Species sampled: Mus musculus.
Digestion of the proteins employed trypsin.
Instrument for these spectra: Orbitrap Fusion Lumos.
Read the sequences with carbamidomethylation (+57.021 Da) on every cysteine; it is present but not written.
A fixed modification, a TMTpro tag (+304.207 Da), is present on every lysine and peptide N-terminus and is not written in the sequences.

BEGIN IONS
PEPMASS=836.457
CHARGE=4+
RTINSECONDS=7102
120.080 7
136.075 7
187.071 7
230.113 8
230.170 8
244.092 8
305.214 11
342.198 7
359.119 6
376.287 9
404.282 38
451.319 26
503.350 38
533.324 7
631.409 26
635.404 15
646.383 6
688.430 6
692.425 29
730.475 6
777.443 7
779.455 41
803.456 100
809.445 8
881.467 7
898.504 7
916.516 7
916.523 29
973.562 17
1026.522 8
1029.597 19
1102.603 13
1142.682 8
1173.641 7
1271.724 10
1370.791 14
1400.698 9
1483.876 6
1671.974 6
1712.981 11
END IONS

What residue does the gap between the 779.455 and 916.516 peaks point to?
A gap of 137.061 fits histidine (H), residue mass 137.059.

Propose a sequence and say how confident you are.
  VVQGDIGEANEDVTQIVEILHSGPSK, probability 99%

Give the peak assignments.
187.07 is int(GE), 230.11 is int(TQ), 244.09 is int(NE), 305.21 is whole tag, 359.12 is int(NED), 376.29 is a1, 404.28 is b1, 451.32 is y1, 503.35 is b2, 631.41 is b3, 635.40 is y3, 688.43 is b4, 692.43 is y4, 779.46 is y5, 803.46 is b5, 898.50 is y6-H2O, 916.52 is y6, 973.56 is b7, 1029.60 is y7, 1102.60 is b8, 1142.68 is y8, 1173.64 is b9, 1271.72 is y9, 1370.79 is y10, 1483.88 is y11, 1712.98 is y13

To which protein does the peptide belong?
ATP-dependent RNA helicase DDX42 (Ddx42, Q810A7), residues 459 to 484.

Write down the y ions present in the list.
y1, y3, y4, y5, y6, y7, y8, y9, y10, y11 and y13.

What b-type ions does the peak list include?
b1, b2, b3, b4, b5, b7, b8 and b9.